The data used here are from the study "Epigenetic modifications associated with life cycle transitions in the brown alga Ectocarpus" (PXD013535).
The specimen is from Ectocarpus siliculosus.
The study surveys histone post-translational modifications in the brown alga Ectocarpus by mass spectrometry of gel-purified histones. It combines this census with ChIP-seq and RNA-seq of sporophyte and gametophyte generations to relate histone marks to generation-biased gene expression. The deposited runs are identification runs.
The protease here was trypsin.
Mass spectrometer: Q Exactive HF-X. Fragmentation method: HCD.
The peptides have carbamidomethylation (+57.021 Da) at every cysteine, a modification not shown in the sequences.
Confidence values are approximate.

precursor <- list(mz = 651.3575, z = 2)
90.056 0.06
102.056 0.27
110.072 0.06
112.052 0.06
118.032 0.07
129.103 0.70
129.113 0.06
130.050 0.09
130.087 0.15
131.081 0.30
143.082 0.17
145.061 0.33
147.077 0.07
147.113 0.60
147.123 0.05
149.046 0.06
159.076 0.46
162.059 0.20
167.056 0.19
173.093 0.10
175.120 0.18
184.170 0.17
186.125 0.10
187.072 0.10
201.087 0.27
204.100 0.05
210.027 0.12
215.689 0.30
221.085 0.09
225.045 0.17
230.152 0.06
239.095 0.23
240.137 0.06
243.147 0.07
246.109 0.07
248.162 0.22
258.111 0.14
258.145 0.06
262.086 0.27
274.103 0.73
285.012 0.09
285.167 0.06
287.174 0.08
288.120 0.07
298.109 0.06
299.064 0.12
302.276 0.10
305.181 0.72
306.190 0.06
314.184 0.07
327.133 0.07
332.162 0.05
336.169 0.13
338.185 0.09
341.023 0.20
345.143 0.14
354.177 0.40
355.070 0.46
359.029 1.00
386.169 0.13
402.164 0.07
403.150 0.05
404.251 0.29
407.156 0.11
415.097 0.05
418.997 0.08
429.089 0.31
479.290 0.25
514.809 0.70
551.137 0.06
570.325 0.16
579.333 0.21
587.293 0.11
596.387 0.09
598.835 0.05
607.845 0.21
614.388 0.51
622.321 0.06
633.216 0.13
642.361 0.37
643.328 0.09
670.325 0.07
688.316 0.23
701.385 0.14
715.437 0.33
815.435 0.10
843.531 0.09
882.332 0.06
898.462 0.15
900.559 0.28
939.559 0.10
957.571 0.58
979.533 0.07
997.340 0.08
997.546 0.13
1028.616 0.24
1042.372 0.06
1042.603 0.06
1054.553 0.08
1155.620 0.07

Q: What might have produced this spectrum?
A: SGEAGGKTPLVGTK (confidence 0.99)

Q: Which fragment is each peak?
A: 147.113 (y1); 248.162 (y2); 305.181 (y3); 404.251 (y4); 614.388 (y6); 715.437 (y7); 843.531 (y8); 900.559 (y9); 957.571 (y10); 479.290 (y10++); 1028.616 (y11); 514.809 (y11++); 579.333 (y12++); 607.845 (y13++); 145.061 (b2); 274.103 (b3); 345.143 (b4); 402.164 (b5); 688.316 (b8); 898.462 (b10); 997.546 (b11); 1054.553 (b12); 1155.620 (b13); 129.103 (y1-H2O); 130.087 (y1-NH3); 230.152 (y2-H2O); 287.174 (y3-H2O); 596.387 (y6-H2O); 939.559 (y10-H2O); 570.325 (y12-H2O++); 598.835 (y13-H2O++); 327.133 (b4-H2O); 670.325 (b8-H2O); 979.533 (b11-H2O); 246.109 (a3); 642.361 (precursor-H2O++); 131.081 (int. GT-CO); 159.076 (int. GT); 173.093 (int. EA-CO); 186.125 (int. GK); 187.072 (int. GE); 201.087 (int. EA); 240.137 (int. VGT-H2O); 243.147 (int. GGK); 258.111 (int. GEA); 258.145 (int. VGT); 314.184 (int. AGGK); 102.056 (imm E)

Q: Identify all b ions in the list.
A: b2, b3, b4, b5, b8, b10, b11, b12 and b13.

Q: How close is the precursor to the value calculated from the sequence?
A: Theory gives m/z 651.3566; the error is then +1.4 ppm.

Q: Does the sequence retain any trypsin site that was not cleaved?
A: The sequence shows 1: after K7.

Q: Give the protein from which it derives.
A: peptidylprolyl isomerase (FKB11, D8LFF7), residues 53 to 66.